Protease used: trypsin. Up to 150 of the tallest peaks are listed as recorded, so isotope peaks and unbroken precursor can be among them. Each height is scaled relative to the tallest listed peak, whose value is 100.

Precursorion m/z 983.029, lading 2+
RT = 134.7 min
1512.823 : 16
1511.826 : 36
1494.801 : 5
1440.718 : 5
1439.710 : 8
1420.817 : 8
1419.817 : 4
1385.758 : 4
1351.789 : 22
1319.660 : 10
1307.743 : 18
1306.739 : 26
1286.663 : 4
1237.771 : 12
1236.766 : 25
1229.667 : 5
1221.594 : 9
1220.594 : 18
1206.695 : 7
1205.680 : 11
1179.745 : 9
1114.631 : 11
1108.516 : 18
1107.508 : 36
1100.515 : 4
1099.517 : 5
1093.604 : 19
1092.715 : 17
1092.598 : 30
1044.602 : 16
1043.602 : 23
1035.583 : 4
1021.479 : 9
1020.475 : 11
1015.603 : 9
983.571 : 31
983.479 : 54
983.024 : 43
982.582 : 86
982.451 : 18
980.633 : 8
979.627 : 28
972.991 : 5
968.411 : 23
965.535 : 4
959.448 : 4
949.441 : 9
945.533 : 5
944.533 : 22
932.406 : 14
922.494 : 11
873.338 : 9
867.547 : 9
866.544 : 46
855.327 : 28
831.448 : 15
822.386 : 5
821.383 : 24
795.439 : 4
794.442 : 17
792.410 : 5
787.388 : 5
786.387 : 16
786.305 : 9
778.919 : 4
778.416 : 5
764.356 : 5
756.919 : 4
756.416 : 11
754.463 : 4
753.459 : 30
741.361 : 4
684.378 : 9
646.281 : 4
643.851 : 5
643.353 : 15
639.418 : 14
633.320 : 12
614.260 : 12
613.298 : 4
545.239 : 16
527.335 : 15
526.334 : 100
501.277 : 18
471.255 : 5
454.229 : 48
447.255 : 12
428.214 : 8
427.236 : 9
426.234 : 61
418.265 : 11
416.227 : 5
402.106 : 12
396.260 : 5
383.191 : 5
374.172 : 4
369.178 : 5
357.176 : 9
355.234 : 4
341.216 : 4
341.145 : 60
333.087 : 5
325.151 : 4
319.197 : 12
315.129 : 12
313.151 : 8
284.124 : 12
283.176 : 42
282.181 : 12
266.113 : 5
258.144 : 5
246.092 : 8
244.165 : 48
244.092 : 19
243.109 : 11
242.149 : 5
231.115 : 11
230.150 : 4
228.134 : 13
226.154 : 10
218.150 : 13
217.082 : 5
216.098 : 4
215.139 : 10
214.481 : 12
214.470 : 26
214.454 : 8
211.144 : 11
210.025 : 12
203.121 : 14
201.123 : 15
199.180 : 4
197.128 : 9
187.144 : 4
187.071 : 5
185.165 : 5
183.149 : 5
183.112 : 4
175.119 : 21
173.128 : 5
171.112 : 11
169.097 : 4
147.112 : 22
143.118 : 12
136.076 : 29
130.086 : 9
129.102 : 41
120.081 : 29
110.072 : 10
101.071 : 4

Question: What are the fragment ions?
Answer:
y1 +K	147.112
y2 +P	244.165
y5 +PGK	526.334
y6 +L	639.418
y7 +N	753.459
y8 +I	866.544
y9 +I	979.627
y10 +L	1092.715
y11 +S	1179.745
y12 +G	1236.766
y13 +D	1351.789
y14 +C(cam)	1511.826
y14 2+	756.416
b3 +(pyro)-QTA	284.124
b4 +G	341.145
b5 +I	454.229
b6 +C(cam)	614.260
b8 +DG	786.305
b9 +S	873.338
b14	1439.710
y1-H2O	129.102
y1-NH3	130.086
y2-H2O	226.154
y3-NH3	355.234
y14-NH3	1494.801
b3-H2O	266.113
b9-H2O	855.327
b10-H2O	968.411
a4	313.151
a5	426.234
prec 2+	983.024
internal AGI	242.149
internal GSL	258.144
internal PGK	283.176
internal C(cam)DG	333.087
internal IIN	341.216
internal LPGK	396.260
Q immonium	101.071
a5 13C	427.236
y5 13C	527.335
y7 13C	754.463
y14 2+ 13C	756.919
y8 13C	867.547
y9 13C	980.633
y12 13C	1237.771
b14 13C	1440.718
y14 13C	1512.823

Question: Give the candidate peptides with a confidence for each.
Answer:
- (pyro)-QTAGIC(cam)DGSLIINLPGKPK (confidence 99%)

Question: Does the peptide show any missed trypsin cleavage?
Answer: None.

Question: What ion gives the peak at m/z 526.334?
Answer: m/z 526.334 represents y5, namely the last 5 residues (PGKPK), charge 1+.

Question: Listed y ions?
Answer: y1, y2, y5, y6, y7, y8, y9, y10, y11, y12, y13 and y14.